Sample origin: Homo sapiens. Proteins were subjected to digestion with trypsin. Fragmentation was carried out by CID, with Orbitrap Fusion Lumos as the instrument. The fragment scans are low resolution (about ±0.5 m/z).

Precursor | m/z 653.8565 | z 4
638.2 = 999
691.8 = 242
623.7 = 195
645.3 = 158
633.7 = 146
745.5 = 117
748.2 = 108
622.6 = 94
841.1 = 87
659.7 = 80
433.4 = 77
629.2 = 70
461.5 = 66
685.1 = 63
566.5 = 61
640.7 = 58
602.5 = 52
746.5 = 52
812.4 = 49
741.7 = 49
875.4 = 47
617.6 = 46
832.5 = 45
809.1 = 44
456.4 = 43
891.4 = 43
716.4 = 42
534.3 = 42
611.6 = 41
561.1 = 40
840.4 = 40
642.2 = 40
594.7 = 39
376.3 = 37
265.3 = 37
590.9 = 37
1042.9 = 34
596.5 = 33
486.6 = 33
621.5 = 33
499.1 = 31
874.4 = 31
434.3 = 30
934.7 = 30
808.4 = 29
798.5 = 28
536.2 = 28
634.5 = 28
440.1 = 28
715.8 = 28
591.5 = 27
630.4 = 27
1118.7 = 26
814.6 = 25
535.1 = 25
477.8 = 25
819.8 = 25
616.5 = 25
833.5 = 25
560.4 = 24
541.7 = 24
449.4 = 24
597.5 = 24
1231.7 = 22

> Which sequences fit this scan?
(tmt)-IISSDSTGQLHLLM(ox)VNETRPR - confident

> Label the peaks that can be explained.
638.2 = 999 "unknown"
691.8 = 242 "y11^2"
623.7 = 195 "unknown"
645.3 = 158 "unknown"
633.7 = 146 "unknown"
745.5 = 117 "b5"
748.2 = 108 "y12^2"
622.6 = 94 "y10^2"
841.1 = 87 "unknown"
659.7 = 80 "unknown"
433.4 = 77 "unknown"
629.2 = 70 "unknown"
461.5 = 66 "unknown"
685.1 = 63 "unknown"
566.5 = 61 "unknown"
640.7 = 58 "unknown"
602.5 = 52 "unknown"
746.5 = 52 "b5 M+1"
812.4 = 49 "unknown"
741.7 = 49 "b12^2"
875.4 = 47 "unknown"
617.6 = 46 "unknown"
832.5 = 45 "b6"
809.1 = 44 "unknown"
456.4 = 43 "b2"
891.4 = 43 "unknown"
716.4 = 42 "unknown"
534.3 = 42 "unknown"
611.6 = 41 "unknown"
561.1 = 40 "unknown"
840.4 = 40 "unknown"
642.2 = 40 "unknown"
594.7 = 39 "unknown"
376.3 = 37 "unknown"
265.3 = 37 "unknown"
590.9 = 37 "unknown"
1042.9 = 34 "unknown"
596.5 = 33 "unknown"
486.6 = 33 "unknown"
621.5 = 33 "unknown"
499.1 = 31 "unknown"
874.4 = 31 "unknown"
434.3 = 30 "unknown"
934.7 = 30 "y16^2"
808.4 = 29 "unknown"
798.5 = 28 "unknown"
536.2 = 28 "unknown"
634.5 = 28 "unknown"
440.1 = 28 "unknown"
715.8 = 28 "unknown"
591.5 = 27 "unknown"
630.4 = 27 "unknown"
1118.7 = 26 "b9"
814.6 = 25 "b6-H2O"
535.1 = 25 "unknown"
477.8 = 25 "unknown"
819.8 = 25 "unknown"
616.5 = 25 "unknown"
833.5 = 25 "b6 M+1"
560.4 = 24 "unknown"
541.7 = 24 "unknown"
449.4 = 24 "unknown"
597.5 = 24 "unknown"
1231.7 = 22 "b10"